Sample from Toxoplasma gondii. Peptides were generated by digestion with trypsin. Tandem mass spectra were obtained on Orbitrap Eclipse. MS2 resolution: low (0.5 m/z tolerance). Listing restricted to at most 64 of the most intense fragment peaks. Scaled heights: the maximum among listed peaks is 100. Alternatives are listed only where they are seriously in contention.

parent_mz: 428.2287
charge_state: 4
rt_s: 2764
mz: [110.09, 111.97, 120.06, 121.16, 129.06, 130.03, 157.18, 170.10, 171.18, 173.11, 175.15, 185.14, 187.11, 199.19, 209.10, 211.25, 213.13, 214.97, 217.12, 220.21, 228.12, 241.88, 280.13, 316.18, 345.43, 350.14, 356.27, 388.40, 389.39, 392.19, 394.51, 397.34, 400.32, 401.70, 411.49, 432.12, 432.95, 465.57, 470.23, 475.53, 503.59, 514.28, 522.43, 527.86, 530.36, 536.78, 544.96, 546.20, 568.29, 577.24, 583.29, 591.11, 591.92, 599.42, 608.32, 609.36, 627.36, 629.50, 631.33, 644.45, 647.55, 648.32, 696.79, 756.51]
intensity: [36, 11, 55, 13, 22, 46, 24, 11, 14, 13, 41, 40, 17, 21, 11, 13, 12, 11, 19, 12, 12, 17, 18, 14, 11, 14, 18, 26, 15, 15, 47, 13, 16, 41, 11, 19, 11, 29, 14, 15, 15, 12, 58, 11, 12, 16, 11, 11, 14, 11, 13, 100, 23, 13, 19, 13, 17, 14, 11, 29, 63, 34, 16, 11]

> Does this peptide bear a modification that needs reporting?
No.

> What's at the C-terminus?
That is arginine (R).

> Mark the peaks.
y9^2+ 591.11, y10^2+ 647.55, y8^2+ 522.43, y9^3+ 394.51, y1 175.15, b2-H2O 185.14, imm(H) 110.09, y11^2+ 696.79, b5 530.36

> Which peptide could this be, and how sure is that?
TTDVIHNLQEEVRR, probability 0.99

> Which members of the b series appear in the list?
b5.

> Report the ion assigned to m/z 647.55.
The ion y10^2+ accounts for m/z 647.55: the last 10 residues (IHNLQEEVRR), charge 2+.